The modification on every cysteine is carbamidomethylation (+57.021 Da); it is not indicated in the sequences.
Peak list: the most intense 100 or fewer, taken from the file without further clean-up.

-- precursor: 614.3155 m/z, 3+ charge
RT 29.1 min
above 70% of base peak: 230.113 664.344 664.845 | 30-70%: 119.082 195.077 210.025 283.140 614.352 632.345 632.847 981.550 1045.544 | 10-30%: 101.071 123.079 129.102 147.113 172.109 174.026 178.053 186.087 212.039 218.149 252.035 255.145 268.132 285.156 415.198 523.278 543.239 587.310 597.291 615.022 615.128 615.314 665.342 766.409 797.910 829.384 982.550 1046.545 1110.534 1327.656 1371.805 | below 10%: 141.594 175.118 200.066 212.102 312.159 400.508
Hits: {"TQQGVPGQPM[Oxidation]NLRAEAK": 0.90}
Modified residues: oxidation on M10 | Formula: C76H129N25O26S | Theoretical neutral mass: 1839.9261 Da | Mass error: -0.8 ppm | Order taken from the database: T1-Q2, Q3-G4, P6-G7, P9-E15
Fragment matches: 101.07: imm(Q) | 129.10: y1-H2O+ | 147.11: y1+ | 212.10: b2-H2O+ | 218.15: y2+ | 230.11: b2+ | 283.14: int PGQ | 285.16: int QGV | 415.20: b4+ | 523.28: y9++ | 587.31: y10++ | 632.35: y12-CH4SO++ | 632.85: y12-CH4SO++ M+1 | 664.34: y12++ | 664.85: y12++ M+1 | 665.34: y12++ M+2 | 797.91: y15-NH3++ | 981.55: y9-CH4SO+ | 982.55: y9-CH4SO+ M+1 | 1045.54: y9+ | 1046.55: y9+ M+1 | 1327.66: y12+

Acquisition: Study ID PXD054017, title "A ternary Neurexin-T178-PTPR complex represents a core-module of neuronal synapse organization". Organisms in this study: Mus musculus and Rattus norvegicus. Sample conditions: genotype: T178B knockdown (shRNA); treatment: affinity purification with anti-PTPRS; method: Q Exactive HF-X, HCD top25. The peptides come from proteins digested with trypsin.